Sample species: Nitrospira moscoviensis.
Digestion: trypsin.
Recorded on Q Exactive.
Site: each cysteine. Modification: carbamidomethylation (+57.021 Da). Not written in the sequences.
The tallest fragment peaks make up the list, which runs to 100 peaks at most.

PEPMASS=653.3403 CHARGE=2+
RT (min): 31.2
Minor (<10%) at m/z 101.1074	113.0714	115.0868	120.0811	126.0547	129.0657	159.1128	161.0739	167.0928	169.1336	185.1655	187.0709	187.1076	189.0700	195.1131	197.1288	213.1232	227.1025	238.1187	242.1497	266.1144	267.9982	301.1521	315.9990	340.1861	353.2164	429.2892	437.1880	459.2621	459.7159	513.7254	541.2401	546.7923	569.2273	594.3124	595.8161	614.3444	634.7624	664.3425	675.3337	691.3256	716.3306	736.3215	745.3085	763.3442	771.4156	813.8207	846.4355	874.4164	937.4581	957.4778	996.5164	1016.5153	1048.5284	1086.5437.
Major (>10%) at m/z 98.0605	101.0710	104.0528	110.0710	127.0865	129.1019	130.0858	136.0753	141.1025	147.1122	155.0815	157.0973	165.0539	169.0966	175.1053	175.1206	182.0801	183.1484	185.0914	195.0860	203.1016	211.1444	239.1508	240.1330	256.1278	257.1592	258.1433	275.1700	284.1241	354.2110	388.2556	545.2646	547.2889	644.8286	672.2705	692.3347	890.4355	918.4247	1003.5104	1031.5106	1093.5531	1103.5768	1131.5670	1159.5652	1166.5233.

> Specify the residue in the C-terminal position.
Lysine (K).

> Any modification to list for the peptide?
The answer is no.

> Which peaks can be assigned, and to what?
147.11: y1
275.17: y2
388.26: y3
614.34: y5
459.26: y7++
1103.58: y9
203.10: b2
545.26: b5
692.33: b6
918.42: b8
459.72: b8++
1031.51: b9
1159.57: b10
129.10: y1-H2O
130.09: y1-NH3
257.16: y2-H2O
258.14: y2-NH3
1086.54: y9-NH3
185.09: b2-H2O
256.13: b3-H2O
175.11: a2
664.34: a6
890.44: a8
1003.51: a9
1131.57: a10
644.83: precursor-NH3++
340.19: int. PEL
101.07: imm(Q)
101.11: imm(K)
120.08: imm(F)

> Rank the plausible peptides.
* TTADRFPELQK, very strong